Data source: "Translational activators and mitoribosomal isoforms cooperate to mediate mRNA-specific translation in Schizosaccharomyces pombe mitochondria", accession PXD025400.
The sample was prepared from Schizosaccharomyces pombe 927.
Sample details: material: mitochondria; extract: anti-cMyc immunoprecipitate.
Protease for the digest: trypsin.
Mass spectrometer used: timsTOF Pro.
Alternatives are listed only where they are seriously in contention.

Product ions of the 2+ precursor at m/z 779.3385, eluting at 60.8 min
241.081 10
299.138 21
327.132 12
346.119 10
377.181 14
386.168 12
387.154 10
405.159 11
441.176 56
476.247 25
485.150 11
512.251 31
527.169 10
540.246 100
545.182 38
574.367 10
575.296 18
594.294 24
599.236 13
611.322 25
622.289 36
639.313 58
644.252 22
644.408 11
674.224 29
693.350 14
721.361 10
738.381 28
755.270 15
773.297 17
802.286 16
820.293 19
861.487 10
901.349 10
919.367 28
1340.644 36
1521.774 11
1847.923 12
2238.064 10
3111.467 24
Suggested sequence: YYNVVVGNDEEEQ (confidence 99%)
Calculated mass: 1556.6631 Da
Protein: Large ribosomal subunit protein eL22 (rpl22, Q09668)
Location: 105-117
Measured neutral mass: 1556.662 Da
Residues the ladder does not order: G7-E10, E11-Q13
Explained peaks: 299.138 [a2], 327.132 [b2], 377.181 [internal YNV], 386.168 [internal VGND], 387.154 [y3-H2O], 405.159 [y3], 441.176 [b3], 476.247 [internal YNVV], 512.251 [a4], 540.246 [b4], 611.322 [a5], 622.289 [b5-NH3], 639.313 [b5], 721.361 [b6-NH3], 738.381 [b6], 802.286 [y7-H2O], 820.293 [y7], 901.349 [y8-H2O], 919.367 [y8]